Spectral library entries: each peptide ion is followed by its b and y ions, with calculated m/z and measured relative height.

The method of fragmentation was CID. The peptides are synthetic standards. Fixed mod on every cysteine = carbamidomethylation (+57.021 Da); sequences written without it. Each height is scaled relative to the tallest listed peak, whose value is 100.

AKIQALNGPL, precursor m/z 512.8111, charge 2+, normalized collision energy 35
200.139: 15 b2
229.155: 35 y2
286.176: 13 y3
313.223: 8 b3
370.227: 1 b7(2+)
398.737: 5 b8(2+)
400.219: 13 y4
441.282: 47 b4
447.264: 38 b9(2+)
477.293: 2 y9(2+)
584.340: 20 y6
625.403: 100 b6
712.399: 3 y7
739.446: 8 b7
796.468: 6 b8
825.483: 6 y8
893.520: 3 b9

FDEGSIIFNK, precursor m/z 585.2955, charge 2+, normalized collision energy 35
261.156: 21 y2
263.103: 52 b2
392.145: 30 b3
408.224: 100 y3
449.167: 8 b4
454.248: 15 y8(2+)
511.761: 7 y9(2+)
521.308: 71 y4
536.199: 20 b5
634.392: 36 y5
649.283: 23 b6
721.424: 26 y6
762.367: 36 b7
778.446: 75 y7
907.488: 98 y8
909.435: 15 b8
1022.515: 13 y9
1023.478: 13 b9

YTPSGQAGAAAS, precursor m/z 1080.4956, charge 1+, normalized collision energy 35
575.278: 2 y7
632.300: 3 y8
634.283: 4 b6
705.320: 5 b7
719.332: 1 y9
762.342: 2 b8
816.385: 100 y10
833.379: 17 b9
904.416: 37 b10
917.432: 4 y11
975.453: 69 b11

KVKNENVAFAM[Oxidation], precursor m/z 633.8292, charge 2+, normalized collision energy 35
228.171: 8 b2
237.090: 58 y2
356.266: 10 b3
357.201: 2 b6(2+)
384.159: 48 y3
406.735: 2 b7(2+)
442.253: 10 b8(2+)
455.196: 46 y4
470.309: 16 b4
515.788: 24 b9(2+)
520.247: 8 y9(2+)
551.306: 54 b10(2+)
554.264: 12 y5
569.782: 18 y10(2+)
599.351: 16 b5
668.307: 10 y6
713.394: 13 b6
797.350: 16 y7
812.462: 74 b7
883.500: 100 b8
911.393: 9 y8
1030.568: 97 b9
1039.488: 17 y9
1101.605: 67 b10
1138.556: 12 y10

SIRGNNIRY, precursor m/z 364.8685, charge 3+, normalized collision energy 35
182.081: 12 y1
201.123: 12 b2
226.137: 5 y3(2+)
264.648: 6 b5(2+)
283.158: 9 y4(2+)
321.670: 14 b6(2+)
338.182: 88 y2
340.180: 3 y5(2+)
378.212: 11 b7(2+)
446.741: 100 y7(2+)
451.266: 31 y3
456.262: 18 b8(2+)
503.283: 8 y8(2+)
528.289: 9 b5
565.309: 9 y4
642.332: 12 b6

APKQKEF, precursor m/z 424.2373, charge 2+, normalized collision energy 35
166.086: 12 y1
169.097: 5 b2
277.176: 24 b5(2+)
295.129: 2 y2
297.192: 7 b3
340.192: 64 y5(2+)
341.698: 57 b6(2+)
388.719: 100 y6(2+)
551.282: 12 y4
553.346: 15 b5
679.377: 21 y5
682.388: 7 b6
776.430: 3 y6

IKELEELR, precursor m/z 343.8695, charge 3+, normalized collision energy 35
175.119: 15 y1
209.126: 1 y3(2+)
242.186: 5 b2
273.648: 2 y4(2+)
288.203: 29 y2
307.181: 28 b5(2+)
330.190: 2 y5(2+)
371.229: 11 b3
394.711: 13 y6(2+)
417.246: 58 y3
428.245: 1 b7(2+)
458.759: 100 y7(2+)
484.313: 5 b4
546.288: 5 y4
613.356: 3 b5

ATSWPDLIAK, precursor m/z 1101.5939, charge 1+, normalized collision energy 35
331.234: 2 y3
444.318: 31 y4
446.203: 1 b4
559.345: 3 y5
656.398: 100 y6
658.283: 3 b6
771.367: 12 b7
842.477: 31 y7
884.451: 12 b8
929.509: 29 y8
955.488: 8 b9
1030.557: 4 y9

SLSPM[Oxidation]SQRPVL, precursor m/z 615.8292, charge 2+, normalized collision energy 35
201.123: 6 b2
288.155: 4 b3
328.223: 8 y3
423.729: 1 y7(2+)
472.255: 100 y8(2+)
484.324: 14 y4
515.771: 91 y9(2+)
532.244: 3 b5
550.282: 31 b10(2+)
572.313: 3 y10(2+)
699.415: 5 y6
747.334: 3 b7
903.435: 11 b8
943.503: 14 y8
1030.535: 7 y9

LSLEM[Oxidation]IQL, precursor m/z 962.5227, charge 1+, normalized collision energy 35
373.245: 1 y3
443.250: 5 b4
520.280: 11 y4
590.285: 35 b5
649.323: 6 y5
703.370: 87 b6
762.407: 11 y6
831.428: 100 b7
849.439: 3 y7

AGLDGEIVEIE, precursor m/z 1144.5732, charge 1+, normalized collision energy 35
543.241: 4 b6
602.340: 1 y5
656.325: 18 b7
755.393: 25 b8
788.404: 2 y7
884.436: 78 b9
997.520: 100 b10
1016.515: 2 y9

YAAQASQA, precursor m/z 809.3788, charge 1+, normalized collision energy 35
235.108: 2 b2
305.146: 3 y3
306.145: 7 b3
376.183: 3 y4
434.203: 15 b4
504.241: 24 y5
505.241: 33 b5
575.278: 29 y6
592.273: 33 b6
720.331: 100 b7

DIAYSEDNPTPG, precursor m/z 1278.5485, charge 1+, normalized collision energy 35
463.219: 2 b4
485.235: 4 y5
550.251: 1 b5
600.262: 1 y6
679.293: 4 b6
729.305: 3 y7
794.320: 6 b7
816.337: 13 y8
908.363: 48 b8
979.400: 12 y9
1005.416: 6 b9
1050.438: 10 y10
1106.464: 100 b10
1203.516: 3 b11

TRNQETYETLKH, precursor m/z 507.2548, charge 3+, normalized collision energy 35
156.077: 28 y1
186.603: 3 b3(2+)
199.132: 2 y3(2+)
249.655: 10 y4(2+)
250.632: 5 b4(2+)
258.156: 9 b2
284.172: 8 y2
314.177: 7 y5(2+)
315.154: 13 b5(2+)
365.678: 27 b6(2+)
372.199: 9 b3
395.708: 32 y6(2+)
397.256: 15 y3
446.232: 48 y7(2+)
447.209: 13 b7(2+)
498.303: 100 y4
500.258: 24 b4
511.731: 1 b8(2+)
562.254: 15 b9(2+)
574.783: 3 y9(2+)
618.796: 6 b10(2+)
627.346: 72 y5
629.300: 63 b5
631.804: 11 y10(2+)
682.844: 9 b11(2+)
709.855: 3 y11(2+)
730.348: 62 b6
790.409: 44 y6
891.457: 19 y7
893.411: 20 b7
1020.500: 2 y8
1022.454: 9 b8
1123.501: 6 b9
1236.585: 21 b10